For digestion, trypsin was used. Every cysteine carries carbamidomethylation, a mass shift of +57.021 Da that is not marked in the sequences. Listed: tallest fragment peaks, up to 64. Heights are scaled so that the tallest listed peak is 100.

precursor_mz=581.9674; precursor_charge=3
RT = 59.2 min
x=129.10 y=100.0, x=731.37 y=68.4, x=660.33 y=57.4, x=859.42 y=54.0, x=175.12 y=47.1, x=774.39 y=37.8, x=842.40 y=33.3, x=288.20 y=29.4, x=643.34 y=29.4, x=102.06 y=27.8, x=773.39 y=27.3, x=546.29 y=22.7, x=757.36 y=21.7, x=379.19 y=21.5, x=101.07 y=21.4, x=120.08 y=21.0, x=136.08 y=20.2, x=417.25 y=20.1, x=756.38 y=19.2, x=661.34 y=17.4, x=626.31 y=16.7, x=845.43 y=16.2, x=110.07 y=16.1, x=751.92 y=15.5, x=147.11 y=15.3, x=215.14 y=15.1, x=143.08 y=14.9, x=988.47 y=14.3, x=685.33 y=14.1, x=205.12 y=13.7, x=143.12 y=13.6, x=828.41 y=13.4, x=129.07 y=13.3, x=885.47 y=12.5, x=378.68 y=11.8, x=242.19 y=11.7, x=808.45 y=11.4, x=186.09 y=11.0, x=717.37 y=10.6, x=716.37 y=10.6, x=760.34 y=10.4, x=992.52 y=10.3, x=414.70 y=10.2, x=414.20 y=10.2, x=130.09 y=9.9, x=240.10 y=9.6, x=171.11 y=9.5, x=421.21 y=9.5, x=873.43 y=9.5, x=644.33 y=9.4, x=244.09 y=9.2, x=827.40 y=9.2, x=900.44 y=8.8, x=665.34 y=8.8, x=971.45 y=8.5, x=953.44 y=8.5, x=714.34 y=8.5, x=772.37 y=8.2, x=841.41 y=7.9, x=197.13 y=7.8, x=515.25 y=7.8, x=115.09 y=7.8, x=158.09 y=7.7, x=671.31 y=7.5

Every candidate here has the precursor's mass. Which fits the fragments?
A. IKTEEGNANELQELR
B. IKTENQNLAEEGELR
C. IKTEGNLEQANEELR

(C)

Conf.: 0.98
Peak assignments: 175.12 -> y1; 288.20 -> y2; 417.25 -> y3; 546.29 -> y4; 660.33 -> y5; 731.37 -> y6; 859.42 -> y7; 988.47 -> y8; 242.19 -> b2; 643.34 -> b6; 885.47 -> b8; 158.09 -> y1-NH3; 714.34 -> y6-NH3; 841.41 -> y7-H2O; 842.40 -> y7-NH3; 421.21 -> y7-H2O^2+; 626.31 -> b6-NH3; 414.20 -> int. EGNL; 101.07 -> Imm-Q; 102.06 -> Imm-E